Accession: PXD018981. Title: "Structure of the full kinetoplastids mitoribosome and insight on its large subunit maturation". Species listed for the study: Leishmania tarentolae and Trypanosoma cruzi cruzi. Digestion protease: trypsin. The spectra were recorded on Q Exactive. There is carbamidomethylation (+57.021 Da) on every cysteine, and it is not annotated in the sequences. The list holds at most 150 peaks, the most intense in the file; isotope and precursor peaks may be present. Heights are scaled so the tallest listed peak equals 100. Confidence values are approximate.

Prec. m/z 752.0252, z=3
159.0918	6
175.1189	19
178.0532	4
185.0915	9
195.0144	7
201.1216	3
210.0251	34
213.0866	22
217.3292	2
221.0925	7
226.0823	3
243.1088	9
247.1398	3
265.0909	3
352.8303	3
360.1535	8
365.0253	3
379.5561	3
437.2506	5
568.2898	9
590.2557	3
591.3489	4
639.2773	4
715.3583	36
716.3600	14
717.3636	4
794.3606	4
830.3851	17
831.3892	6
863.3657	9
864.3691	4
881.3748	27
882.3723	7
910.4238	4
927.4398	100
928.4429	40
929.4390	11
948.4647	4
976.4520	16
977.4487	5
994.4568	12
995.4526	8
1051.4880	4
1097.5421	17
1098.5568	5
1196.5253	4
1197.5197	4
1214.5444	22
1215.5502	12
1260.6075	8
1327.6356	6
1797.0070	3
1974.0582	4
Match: NQIAHDDSIYGLPDFMYVR
P(correct): 99%
Modifications: none
Theoretical neutral mass: 2253.0525 Da
Error: +0.6 ppm
Intensity explained: 82%
Cleavages seen: 11 of 18
Order not fixed by the main ion series: N1-Q2, I3-S8, Y17-V18
Fragment ions: 175.1189 y1, 185.0915 internal-PD-28, 201.1216 internal-SI, 213.0866 internal-PD, 221.0925 internal-YG, 226.0823 b2-17, 243.1088 b2, 360.1535 internal-PDF, 437.2506 y3, 568.2898 y4, 715.3583 y5, 716.3600 y5 iso1, 717.3636 y5 iso2, 830.3851 y6, 831.3892 y6 iso1, 863.3657 b8-18, 864.3691 b8-18 iso1, 881.3748 b8, 882.3723 b8 iso1, 927.4398 y7, 928.4429 y7 iso1, 929.4390 y7 iso2, 976.4520 b9-18, 977.4487 b9-18 iso1, 994.4568 b9, 995.4526 b9 iso1, 1097.5421 y9, 1196.5253 b11-18, 1197.5197 b11-17, 1214.5444 b11, 1215.5502 b11 iso1, 1260.6075 y10, 1327.6356 b12